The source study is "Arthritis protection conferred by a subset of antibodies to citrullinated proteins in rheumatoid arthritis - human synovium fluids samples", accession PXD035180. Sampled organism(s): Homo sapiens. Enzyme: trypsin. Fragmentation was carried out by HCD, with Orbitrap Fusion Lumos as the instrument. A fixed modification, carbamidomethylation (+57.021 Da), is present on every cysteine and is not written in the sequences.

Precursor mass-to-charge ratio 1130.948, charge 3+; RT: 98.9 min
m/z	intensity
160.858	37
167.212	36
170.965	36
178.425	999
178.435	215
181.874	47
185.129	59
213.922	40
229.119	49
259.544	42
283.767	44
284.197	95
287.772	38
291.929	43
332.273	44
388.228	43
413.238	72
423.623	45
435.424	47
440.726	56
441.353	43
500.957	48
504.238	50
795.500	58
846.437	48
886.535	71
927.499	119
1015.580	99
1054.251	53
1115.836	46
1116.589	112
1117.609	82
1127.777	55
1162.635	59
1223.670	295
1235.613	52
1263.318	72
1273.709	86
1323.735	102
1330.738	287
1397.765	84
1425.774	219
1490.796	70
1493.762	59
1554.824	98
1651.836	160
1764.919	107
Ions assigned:
b2+	185.129
b3+	284.197
b4+	413.238
b8+	846.437
y8+	886.535
b9-H2O+	927.499
y9+	1015.580
y22++	1223.670
y24++	1323.735
y12+	1330.738
y26++	1425.774
y13+	1493.762
y15+	1651.836
y16+	1764.919
Likeliest peptide: ALVEQGFTVPEIKTILGTM[Dioxidation]PAFEVSLQALQK
Match probability: 40%
Neutral mass: 3389.822 Da